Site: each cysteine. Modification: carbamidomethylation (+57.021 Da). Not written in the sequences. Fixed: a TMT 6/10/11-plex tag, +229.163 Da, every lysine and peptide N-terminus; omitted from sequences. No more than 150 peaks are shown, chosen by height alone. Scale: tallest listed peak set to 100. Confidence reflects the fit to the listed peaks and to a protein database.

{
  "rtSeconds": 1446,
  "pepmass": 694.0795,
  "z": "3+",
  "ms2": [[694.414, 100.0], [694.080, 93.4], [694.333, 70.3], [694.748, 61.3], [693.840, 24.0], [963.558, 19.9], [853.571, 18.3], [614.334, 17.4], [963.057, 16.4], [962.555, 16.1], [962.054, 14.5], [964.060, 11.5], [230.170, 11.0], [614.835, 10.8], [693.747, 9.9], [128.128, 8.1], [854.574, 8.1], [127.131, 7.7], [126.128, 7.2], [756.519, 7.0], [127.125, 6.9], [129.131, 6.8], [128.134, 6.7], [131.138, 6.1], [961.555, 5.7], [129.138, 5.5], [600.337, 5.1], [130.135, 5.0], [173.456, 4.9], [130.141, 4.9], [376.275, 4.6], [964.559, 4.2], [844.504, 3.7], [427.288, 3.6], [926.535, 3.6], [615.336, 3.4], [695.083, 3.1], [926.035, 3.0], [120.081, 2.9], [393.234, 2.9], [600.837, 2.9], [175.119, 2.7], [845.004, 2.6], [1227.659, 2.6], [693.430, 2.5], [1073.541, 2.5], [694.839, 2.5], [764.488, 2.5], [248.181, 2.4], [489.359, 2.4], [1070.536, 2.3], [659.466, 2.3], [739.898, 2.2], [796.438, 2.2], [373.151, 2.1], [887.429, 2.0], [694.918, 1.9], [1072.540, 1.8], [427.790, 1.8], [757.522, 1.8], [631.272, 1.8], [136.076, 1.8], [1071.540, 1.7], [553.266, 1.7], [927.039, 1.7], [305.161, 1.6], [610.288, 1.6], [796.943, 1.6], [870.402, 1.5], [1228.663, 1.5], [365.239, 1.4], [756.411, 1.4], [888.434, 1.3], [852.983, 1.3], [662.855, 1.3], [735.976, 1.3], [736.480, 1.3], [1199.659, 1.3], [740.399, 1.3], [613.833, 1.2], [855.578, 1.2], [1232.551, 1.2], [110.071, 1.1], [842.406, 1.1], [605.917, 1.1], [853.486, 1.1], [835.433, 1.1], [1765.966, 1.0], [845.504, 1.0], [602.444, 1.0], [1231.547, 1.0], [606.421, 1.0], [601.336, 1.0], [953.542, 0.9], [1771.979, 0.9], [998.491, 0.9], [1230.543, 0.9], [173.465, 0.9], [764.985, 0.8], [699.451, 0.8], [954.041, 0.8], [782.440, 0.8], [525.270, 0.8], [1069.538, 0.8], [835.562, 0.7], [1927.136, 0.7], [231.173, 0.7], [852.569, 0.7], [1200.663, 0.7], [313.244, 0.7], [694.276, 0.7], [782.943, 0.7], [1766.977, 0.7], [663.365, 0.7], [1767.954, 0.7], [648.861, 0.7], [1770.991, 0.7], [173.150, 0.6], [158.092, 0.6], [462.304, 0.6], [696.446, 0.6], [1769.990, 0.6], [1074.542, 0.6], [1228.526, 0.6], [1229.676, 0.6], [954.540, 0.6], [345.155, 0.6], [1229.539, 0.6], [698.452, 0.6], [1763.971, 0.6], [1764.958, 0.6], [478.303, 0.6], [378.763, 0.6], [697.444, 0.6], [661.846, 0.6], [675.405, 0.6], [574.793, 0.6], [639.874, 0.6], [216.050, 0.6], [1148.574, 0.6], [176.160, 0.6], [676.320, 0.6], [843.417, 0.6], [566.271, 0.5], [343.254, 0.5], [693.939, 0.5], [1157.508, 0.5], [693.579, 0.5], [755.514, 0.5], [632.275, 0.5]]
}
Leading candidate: YCGPYKPPGILK
Est. probability: 99%
Elemental formula: C90[13C]12H161N18[15N]3O22S
Calculated monoisotopic mass: 2079.2159 Da
Share of listed intensity explained: 62%
Backbone bonds with an ion: 10 of 11
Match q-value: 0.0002
Source protein: N(4)-(beta-N-acetylglucosaminyl)-L-asparaginase (AGA, P20933)
Organism: Homo sapiens
Fragment assignments: reporter at 126.128, reporter at 127.125, reporter at 127.131, reporter at 128.128, reporter at 128.134, reporter at 129.131, reporter at 129.138, reporter at 130.135, reporter at 130.141, reporter at 131.138, imm Y at 136.076, whole tag at 230.170, whole tag+i at 231.173, a1 at 365.239, y1 at 376.275, y5^2 at 378.763, b1 at 393.234, y6^2 at 427.288, y6^2+i at 427.790, internal-PPGIL at 478.303, y2 at 489.359, a2 at 525.270, b2 at 553.266, y3 at 602.444, y7^2 at 605.917, y7^2+i at 606.421, b3 at 610.288, b6^2 at 614.334, b6^2+i at 614.835, b6^2+2i at 615.336, y4 at 659.466, b7^2 at 662.855, internal-GPYK at 675.405, p^3 at 694.080, p^3+i at 694.414, p^3+2i at 694.748, p^3+3i at 695.083, y9^2 at 735.976, y9^2+i at 736.480, b9^2 at 739.898, b9^2+i at 740.399, y5 at 756.519, y5+i at 757.522, y10^2 at 764.488, y10^2+i at 764.985, b10^2 at 796.438, b10^2+i at 796.943, a5 at 842.406, y11^2 at 844.504, y11^2+i at 845.004, y11^2+2i at 845.504, b11^2 at 852.983, b11^2+i at 853.486, y6 at 853.571, y6+i at 854.574, y6+2i at 855.578, b5 at 870.402, a6 at 1199.659, a6+i at 1200.663, b6 at 1227.659, b6+i at 1228.663, b6+2i at 1229.676

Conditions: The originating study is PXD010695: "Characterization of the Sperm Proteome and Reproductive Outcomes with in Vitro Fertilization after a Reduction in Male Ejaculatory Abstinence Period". Taxon: Homo sapiens. Sample conditions: material: sperm from semen; clinical group: normal. The protease used was trypsin. The instrument in this experiment was Orbitrap Fusion; ions were fragmented by HCD.